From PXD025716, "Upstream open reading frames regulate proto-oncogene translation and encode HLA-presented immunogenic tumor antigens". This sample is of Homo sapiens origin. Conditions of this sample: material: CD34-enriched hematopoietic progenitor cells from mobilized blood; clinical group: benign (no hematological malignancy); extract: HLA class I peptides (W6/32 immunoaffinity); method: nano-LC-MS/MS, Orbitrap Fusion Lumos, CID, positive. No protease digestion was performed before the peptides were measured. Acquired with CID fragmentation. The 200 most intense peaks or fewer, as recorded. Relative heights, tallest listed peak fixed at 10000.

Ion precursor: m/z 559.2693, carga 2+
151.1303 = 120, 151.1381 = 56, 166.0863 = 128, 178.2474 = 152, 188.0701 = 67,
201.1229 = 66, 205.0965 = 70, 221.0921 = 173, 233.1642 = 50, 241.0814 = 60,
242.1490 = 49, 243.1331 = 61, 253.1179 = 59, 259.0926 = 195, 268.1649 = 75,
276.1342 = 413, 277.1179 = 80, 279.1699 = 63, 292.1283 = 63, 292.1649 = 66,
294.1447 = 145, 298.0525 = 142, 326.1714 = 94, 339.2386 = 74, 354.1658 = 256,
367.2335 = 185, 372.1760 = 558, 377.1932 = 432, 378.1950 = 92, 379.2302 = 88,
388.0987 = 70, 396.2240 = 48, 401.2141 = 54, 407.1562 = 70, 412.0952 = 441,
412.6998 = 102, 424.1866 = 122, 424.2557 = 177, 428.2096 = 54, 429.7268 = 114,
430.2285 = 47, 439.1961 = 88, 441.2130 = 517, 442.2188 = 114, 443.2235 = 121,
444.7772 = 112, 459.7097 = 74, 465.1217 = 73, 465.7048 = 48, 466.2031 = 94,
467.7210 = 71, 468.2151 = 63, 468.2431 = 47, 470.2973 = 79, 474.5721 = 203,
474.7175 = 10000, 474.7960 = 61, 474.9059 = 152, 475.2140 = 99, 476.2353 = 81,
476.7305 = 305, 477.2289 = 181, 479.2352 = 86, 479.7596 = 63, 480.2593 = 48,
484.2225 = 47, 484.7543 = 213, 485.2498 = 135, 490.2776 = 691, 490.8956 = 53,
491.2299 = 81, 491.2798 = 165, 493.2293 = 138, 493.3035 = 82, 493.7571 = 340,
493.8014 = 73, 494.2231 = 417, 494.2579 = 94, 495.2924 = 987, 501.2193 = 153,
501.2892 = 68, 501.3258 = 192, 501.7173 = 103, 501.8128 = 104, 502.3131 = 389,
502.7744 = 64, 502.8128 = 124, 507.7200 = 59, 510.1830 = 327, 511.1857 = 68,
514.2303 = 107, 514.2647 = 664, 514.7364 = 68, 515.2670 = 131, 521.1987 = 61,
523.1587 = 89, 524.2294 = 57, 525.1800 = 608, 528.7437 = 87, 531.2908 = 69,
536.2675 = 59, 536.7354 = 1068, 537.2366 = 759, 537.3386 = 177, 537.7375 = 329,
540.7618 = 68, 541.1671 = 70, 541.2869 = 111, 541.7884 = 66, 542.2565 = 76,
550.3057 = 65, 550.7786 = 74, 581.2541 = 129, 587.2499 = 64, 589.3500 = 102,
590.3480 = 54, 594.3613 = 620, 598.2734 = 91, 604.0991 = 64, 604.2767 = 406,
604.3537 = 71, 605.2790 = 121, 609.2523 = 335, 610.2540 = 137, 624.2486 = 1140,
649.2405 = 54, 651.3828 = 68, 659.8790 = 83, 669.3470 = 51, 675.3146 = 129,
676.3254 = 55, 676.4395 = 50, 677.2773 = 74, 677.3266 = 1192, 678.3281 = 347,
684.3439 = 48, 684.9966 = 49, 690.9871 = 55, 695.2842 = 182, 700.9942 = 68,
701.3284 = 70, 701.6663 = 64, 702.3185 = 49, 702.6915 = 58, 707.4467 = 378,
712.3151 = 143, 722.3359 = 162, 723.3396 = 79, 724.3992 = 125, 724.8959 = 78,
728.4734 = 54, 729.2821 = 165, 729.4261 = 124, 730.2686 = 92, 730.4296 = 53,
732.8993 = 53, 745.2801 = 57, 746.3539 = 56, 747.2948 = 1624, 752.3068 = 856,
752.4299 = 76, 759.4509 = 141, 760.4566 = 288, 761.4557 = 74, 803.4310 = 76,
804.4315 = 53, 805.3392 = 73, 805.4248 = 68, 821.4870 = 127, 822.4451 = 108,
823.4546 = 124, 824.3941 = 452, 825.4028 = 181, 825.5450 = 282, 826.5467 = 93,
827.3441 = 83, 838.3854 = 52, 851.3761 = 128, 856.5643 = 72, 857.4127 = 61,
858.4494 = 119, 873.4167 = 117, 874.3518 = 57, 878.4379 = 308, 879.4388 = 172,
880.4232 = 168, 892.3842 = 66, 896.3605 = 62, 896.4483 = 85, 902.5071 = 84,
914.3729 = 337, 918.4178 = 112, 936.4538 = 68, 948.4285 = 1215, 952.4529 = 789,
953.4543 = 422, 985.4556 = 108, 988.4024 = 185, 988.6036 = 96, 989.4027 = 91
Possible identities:
* KENAAYFQF (very likely)
PTMs: none | Elemental formula: C53H72N12O15 | Mass error: +0.0 ppm | Bonds covered: 6 of 8
What each peak is:
ion	m/z
y1	166.0863
y2-H2O	276.1342
y2-NH3	277.1179
y2	294.1447
b7++	412.6998
y3-NH3	424.1866
y3	441.2130
y3 iso1	442.2188
b4	443.2235
b8-H2O++	467.7210
b8-NH3++	468.2151
b8++	476.7305
b8++ iso1	477.2289
b5	514.2647
b5 iso1	515.2670
y4-NH3	587.2499
y4	604.2767
y4 iso1	605.2790
y5	675.3146
b6	677.3266
b6 iso1	678.3281
y6	746.3539
b7	824.3941
b7 iso1	825.4028
b8	952.4529
b8 iso1	953.4543